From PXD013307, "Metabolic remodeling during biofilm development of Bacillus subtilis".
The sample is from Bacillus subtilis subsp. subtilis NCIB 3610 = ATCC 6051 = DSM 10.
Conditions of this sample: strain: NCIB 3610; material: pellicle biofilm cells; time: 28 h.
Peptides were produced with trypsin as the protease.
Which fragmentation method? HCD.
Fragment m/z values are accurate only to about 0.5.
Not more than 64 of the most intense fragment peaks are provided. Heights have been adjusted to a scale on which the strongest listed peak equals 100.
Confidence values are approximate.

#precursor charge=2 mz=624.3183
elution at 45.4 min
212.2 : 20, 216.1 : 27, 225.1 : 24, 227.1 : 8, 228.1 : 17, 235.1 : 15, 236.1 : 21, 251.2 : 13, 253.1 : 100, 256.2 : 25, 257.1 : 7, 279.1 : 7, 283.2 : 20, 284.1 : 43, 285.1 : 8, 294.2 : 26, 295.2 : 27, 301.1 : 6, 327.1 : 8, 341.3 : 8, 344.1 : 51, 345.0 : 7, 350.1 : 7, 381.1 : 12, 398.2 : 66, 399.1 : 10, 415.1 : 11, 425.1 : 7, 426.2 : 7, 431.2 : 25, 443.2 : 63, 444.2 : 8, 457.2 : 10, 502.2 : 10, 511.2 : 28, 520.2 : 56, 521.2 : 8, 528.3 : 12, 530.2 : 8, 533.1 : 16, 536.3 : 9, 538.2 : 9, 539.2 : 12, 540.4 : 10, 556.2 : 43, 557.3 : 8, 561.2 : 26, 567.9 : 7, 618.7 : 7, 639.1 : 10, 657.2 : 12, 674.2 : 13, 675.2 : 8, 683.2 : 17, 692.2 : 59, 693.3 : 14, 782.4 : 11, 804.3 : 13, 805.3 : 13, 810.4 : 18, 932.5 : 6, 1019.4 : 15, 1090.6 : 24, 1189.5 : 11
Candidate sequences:
- SQQVLPNADYL (99%)
Error: +2.1 ppm
Intensity explained: 32%
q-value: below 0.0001
Source protein: Isochorismatase (dhbB, P45743)
Taxon: Bacillus subtilis
Neutral mass: 1246.622 Da
Ion assignments: 443.2 [b(4)]; 692.2 [y(6)]; 344.1 [b(3)]; 556.2 [b(5)]; 295.2 [y(2)]; 216.1 [b(2)]; 810.4 [a(8)]; 693.3 [y(6) 13C]; 805.3 [y(7)]; 528.3 [a(5)]; 539.2 [b(5)-NH3]; 415.1 [a(4)]; 557.3 [b(5) 13C]; 444.2 [b(4) 13C]; 327.1 [b(3)-NH3]; 426.2 [b(4)-NH3]; 425.1 [b(4)-H2O]